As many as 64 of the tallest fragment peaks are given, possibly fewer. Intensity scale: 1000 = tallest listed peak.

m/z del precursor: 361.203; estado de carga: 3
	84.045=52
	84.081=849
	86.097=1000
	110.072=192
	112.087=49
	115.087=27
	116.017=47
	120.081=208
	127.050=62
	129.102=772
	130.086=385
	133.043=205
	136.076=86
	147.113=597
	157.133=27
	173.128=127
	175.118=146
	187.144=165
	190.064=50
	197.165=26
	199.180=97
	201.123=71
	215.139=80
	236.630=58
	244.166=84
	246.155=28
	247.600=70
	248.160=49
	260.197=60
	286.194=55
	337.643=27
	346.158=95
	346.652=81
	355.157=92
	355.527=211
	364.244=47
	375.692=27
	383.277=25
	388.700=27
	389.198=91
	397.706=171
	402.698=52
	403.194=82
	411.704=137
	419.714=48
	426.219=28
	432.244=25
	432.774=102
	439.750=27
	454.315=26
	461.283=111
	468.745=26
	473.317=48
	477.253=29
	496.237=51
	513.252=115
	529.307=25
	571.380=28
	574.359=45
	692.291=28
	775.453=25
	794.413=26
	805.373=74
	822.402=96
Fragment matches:
y1: 147.11
y2: 260.20
y3^2+: 187.14
y5: 571.38
y5^2+: 286.19
y6^2+: 364.24
y7^2+: 432.77
y8^2+: 461.28
b7: 822.40
b7^2+: 411.70
y1-H2O: 129.10
y1-NH3: 130.09
b4-NH3^2+: 247.60
b6-NH3: 692.29
b6-H2O^2+: 346.16
b6-NH3^2+: 346.65
b7-NH3: 805.37
b7-H2O^2+: 402.70
b7-NH3^2+: 403.19
a1: 133.04
a2: 190.06
prec-NH3^3+: 355.53
internal TL: 215.14
immonium K-NH3: 84.08
immonium L/I: 86.10
immonium H: 110.07
immonium R-NH3: 112.09
Potential peptides: {"C[Carbamidomethyl]GHRPTLLK": "99%"}
Modifications: carbamidomethylation on C1
Calculated monoisotopic mass: 1080.5862 Da
Matched intensity: 72%
Backbone bonds with an ion: 7 of 8
Order not shown by the fragments: P5-T6

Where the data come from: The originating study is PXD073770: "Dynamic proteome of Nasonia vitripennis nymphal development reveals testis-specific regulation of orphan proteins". Organism of origin: Nasonia vitripennis. Digestion protease: trypsin. Recorded on Q Exactive HF.